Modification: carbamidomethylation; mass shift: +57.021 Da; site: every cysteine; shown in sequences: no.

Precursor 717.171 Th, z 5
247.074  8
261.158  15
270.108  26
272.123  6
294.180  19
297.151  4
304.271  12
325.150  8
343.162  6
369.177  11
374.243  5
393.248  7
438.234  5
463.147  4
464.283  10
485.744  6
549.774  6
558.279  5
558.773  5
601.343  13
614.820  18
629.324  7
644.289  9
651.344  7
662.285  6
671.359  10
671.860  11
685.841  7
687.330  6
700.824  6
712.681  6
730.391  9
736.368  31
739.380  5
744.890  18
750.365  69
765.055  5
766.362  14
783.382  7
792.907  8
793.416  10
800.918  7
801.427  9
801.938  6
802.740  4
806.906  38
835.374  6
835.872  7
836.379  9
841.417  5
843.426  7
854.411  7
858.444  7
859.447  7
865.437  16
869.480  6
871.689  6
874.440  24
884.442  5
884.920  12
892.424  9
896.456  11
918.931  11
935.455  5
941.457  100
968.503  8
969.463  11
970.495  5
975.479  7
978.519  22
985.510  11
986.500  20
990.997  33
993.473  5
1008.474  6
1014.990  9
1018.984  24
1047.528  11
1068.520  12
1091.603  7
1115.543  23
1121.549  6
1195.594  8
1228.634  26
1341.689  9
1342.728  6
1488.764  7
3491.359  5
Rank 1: VIFRGDADERPNEIPGDVIFILEQQEHAVFK (almost certain)
Theoretical neutral mass: 3580.8314 Da | Matched intensity: 60% | Bond coverage: 17 of 30 | Measured neutral mass: 3580.819 Da
Explained peaks:
ion	m/z
internal-IF	261.16
internal-PGD	270.11
internal-GDV	272.12
y2	294.18
internal-PGDV	369.18
internal-IFI	374.24
y3	393.25
y4	464.28
y9^2+	558.28
y5	601.34
y10^2+	614.82
internal-PGDVIF	629.32
y11^2+	671.36
y11^2+ isotope	671.86
b12^2+	685.84
y6	730.39
y12-NH3^2+	736.37
y12^2+	744.89
b13^2+	750.37
y13^2+	801.43
b14^2+	806.91
y7-NH3	841.42
y7	858.44
y7 isotope	859.45
b8	874.44
b17^2+	941.46
y8-H2O	968.50
y8-NH3	969.46
y17^2+	985.51
y8	986.50
b18^2+	991.00
b19^2+	1047.53
y9	1115.54
y10	1228.63
y12	1488.76

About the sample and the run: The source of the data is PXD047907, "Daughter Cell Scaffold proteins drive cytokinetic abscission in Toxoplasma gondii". Sample origin: Toxoplasma gondii GT1. Proteolysis was carried out with trypsin. MS/MS acquired on Q Exactive.